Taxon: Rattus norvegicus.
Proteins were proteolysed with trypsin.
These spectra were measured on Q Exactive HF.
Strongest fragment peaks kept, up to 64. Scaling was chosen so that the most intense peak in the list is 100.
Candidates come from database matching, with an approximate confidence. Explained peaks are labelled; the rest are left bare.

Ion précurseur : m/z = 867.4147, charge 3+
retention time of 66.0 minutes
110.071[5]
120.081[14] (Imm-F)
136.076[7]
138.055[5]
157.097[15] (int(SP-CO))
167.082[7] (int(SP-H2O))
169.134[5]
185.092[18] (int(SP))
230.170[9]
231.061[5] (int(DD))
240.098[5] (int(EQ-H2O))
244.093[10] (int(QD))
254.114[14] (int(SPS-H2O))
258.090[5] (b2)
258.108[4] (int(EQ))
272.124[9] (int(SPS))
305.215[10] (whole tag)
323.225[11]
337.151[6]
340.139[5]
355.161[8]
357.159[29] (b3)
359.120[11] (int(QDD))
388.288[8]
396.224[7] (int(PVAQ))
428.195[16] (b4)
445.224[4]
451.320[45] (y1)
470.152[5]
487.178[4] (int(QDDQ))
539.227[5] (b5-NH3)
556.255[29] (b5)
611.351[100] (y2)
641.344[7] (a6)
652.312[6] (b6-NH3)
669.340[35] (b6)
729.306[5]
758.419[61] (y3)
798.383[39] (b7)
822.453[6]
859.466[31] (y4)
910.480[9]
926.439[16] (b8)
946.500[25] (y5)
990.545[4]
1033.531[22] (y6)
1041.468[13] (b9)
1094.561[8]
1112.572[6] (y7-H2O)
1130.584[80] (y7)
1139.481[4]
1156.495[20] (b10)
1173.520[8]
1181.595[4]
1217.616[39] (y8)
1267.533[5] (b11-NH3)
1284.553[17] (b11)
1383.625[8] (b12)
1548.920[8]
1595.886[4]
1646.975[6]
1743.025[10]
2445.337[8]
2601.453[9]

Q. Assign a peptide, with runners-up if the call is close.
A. C(cam)PVAQLEQDDQVSPSSTFC(cam)K(tmtpro)
Estimated confidence: 0.99

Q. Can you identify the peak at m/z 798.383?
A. The peak at m/z 798.383 is assigned to b7, which represents the first 7 residues (CPVAQLE), charge 1+.